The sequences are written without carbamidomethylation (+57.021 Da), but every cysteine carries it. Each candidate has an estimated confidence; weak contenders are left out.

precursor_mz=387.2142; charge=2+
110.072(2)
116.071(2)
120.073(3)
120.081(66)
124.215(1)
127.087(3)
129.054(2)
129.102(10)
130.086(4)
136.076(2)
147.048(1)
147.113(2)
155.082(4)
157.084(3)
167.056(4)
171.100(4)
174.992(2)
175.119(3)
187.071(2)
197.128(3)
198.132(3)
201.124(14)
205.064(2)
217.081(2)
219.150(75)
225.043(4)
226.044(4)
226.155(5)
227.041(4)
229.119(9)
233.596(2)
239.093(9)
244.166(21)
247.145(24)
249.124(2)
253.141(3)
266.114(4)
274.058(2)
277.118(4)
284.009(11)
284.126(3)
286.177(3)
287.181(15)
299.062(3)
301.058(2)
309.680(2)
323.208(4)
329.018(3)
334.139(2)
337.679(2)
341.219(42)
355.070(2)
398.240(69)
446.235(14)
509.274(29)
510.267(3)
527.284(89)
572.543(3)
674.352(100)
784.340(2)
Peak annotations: imm F at 120.081, int(GP-CO) at 127.087, y1-H2O at 129.102, y1-NH3 at 130.086, y1 at 147.113, int(GP) at 155.082, int(EG) at 187.071, a2 at 219.150, y2-H2O at 226.155, y2 at 244.166, b2 at 247.145, int(FE-CO) at 249.124, int(EGP-H2O) at 266.114, int(FE) at 277.118, int(EGP) at 284.126, y3-H2O at 323.208, int(FEG) at 334.139, y6++ at 337.679, y3 at 341.219, y4 at 398.240, y5-H2O at 509.274, y5 at 527.284, y6 at 674.352
Match: VFEGPPK
Confidence: 0.99
Lower-ranked matches: none
PTMs: none
Calculated mass: 772.4119 Da
Precursor error: +2.5 ppm
Backbone bonds with an ion: 6 of 6
Source protein: Neutral cholesterol ester hydrolase 1 (NCEH1, Q6PIU2)
Organism: Homo sapiens
Precursor neutral mass: 772.414 Da
Order not shown by the fragments: none

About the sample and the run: Taxon: Homo sapiens. Peptides were generated by digestion with trypsin. Fragmented using HCD.